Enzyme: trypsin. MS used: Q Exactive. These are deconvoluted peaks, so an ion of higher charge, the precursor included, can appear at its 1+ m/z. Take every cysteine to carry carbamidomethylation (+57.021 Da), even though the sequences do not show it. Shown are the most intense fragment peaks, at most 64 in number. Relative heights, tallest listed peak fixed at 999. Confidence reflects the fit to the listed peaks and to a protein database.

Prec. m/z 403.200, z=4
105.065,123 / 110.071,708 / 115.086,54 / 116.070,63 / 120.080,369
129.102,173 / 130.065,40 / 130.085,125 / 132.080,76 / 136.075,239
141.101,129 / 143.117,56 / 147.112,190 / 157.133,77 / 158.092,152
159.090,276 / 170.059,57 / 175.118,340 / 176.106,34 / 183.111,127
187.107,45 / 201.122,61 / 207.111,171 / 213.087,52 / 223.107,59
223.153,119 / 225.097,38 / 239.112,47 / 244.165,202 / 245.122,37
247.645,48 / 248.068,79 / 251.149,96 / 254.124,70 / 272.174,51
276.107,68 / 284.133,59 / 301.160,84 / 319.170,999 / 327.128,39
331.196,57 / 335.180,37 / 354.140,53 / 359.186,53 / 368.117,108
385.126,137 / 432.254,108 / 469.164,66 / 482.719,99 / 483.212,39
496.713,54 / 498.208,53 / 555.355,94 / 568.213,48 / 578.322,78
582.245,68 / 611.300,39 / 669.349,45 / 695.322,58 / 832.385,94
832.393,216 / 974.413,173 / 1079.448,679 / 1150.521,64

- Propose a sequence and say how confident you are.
  SCHLLTHDDVIGSR
Reliability: near certain, 99%

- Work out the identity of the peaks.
  immonium H at 110.071, y1-NH3 at 158.092, y1 at 175.118, int(HL-CO) at 223.153, int(TH) at 239.112, y2-NH3 at 245.122, b2 at 248.068, int(HL) at 251.149, y3-H2O at 301.160, y3 at 319.170, int(THD) at 354.140, int(HDD) at 368.117, b3 at 385.126, y4 at 432.254, int(THDD) at 469.164, b8(2+) at 482.719, b4 at 498.208, b5 at 611.300, b9 at 1079.448

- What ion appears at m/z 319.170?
  Ion y3 is the peak at m/z 319.170: the last 3 residues (GSR), charge 1+.

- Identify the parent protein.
  uS12 prolyl 3,4-dihydroxylase (DASC09_048940, A0AAV5QS62, Saccharomycopsis crataegensis), residues 162 to 175.

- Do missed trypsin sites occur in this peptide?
  None present.